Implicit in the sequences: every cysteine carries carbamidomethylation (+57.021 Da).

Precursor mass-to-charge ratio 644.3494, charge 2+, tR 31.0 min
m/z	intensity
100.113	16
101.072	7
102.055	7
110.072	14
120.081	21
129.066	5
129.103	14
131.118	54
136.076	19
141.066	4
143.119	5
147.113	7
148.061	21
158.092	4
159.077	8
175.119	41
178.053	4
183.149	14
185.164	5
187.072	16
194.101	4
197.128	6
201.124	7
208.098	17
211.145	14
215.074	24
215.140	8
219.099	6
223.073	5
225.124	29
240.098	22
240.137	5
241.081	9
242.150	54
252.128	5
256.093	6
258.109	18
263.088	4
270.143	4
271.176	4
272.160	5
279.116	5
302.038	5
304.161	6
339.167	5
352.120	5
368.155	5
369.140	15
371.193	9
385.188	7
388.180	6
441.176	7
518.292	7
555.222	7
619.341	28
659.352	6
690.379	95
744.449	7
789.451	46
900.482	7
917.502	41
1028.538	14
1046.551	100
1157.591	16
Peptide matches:
- LQEQVATLTER (confident)
PTMs: none
Monoisotopic mass: 1286.6830 Da
Error: +0.9 ppm
Intensity explained: 58%
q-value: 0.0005
Protein: Formin-like protein 1 (Fmnl1, Q9JL26)
Location: 403-413
Residues whose order the peaks leave open: L1-Q2, L8-T9
Annotated peaks:
1046.551 → y9
690.379 → y6
242.150 → b2
789.451 → y7
917.502 → y8
175.119 → y1
225.124 → b2-NH3
619.341 → y5
240.098 → internal-QE-H2O
258.109 → internal-QE
1157.591 → y10-NH3
1028.538 → y9-H2O
371.193 → b3
215.140 → internal-TL
900.482 → y8-NH3
518.292 → y4
102.055 → E immonium
101.072 → Q immonium
388.180 → y3-NH3
304.161 → y2
197.128 → internal-TL-H2O
272.160 → internal-VAT
158.092 → y1-NH3

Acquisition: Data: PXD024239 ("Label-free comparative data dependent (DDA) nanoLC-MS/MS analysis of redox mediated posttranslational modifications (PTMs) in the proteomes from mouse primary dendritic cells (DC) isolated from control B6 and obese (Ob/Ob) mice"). Sample species: Mus musculus. The digesting enzyme was trypsin. Source instrument: Q Exactive HF.